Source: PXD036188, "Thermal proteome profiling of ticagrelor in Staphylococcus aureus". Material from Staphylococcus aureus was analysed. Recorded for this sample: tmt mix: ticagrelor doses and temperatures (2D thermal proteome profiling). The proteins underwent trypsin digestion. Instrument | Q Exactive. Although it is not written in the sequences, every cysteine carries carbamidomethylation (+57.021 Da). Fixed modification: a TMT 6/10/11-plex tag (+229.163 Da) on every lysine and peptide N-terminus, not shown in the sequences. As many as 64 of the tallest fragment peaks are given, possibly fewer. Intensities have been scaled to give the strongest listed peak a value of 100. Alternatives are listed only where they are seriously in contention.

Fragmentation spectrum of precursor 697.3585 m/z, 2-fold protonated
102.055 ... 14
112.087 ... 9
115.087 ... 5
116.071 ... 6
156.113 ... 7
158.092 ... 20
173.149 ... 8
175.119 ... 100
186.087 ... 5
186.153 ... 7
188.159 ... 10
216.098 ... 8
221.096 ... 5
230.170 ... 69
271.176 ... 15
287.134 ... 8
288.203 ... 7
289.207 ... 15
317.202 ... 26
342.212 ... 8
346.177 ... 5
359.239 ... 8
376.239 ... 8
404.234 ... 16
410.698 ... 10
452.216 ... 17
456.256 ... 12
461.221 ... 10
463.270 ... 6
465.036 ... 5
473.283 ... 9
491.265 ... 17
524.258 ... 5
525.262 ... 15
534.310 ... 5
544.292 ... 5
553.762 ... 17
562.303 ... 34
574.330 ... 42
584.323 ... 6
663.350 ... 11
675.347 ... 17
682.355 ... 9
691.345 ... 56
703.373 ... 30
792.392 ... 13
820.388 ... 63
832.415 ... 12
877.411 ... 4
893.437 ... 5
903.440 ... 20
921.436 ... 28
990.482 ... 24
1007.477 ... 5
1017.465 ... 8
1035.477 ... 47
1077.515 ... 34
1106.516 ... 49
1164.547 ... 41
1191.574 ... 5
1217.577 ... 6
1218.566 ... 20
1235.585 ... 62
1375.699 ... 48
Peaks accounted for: 102.055 -> imm(E), 112.087 -> imm(R-NH3), 158.092 -> y1-NH3, 175.119 -> y1, 186.087 -> NA internal, 216.098 -> TN internal, 230.170 -> whole tag, 271.176 -> y2-NH3, 287.134 -> TNA internal, 288.203 -> y2, 289.207 -> a1, 317.202 -> b1, 342.212 -> y3-NH3, 359.239 -> y3, 376.239 -> a2, 404.234 -> b2, 456.256 -> y4-NH3, 463.270 -> a3, 473.283 -> y4, 491.265 -> b3, 534.310 -> a4, 544.292 -> b4-H2O, 562.303 -> b4, 574.330 -> y5, 663.350 -> a5, 691.345 -> b5, 703.373 -> y6, 792.392 -> a6, 820.388 -> b6, 832.415 -> y7, 893.437 -> a7, 921.436 -> b7, 990.482 -> y9, 1007.477 -> a8, 1017.465 -> b8-H2O, 1035.477 -> b8, 1077.515 -> y10, 1106.516 -> b9
Leading candidate: SSSAEETNAIR
Reliability: very strong
Modifications: only the fixed ones | Elemental formula: C53[13C]4H97N16[15N]O23 | Bond coverage: 10 of 10 | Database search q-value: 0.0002 | Measured neutral mass: 1392.702 Da | Order not fixed by the main ion series: none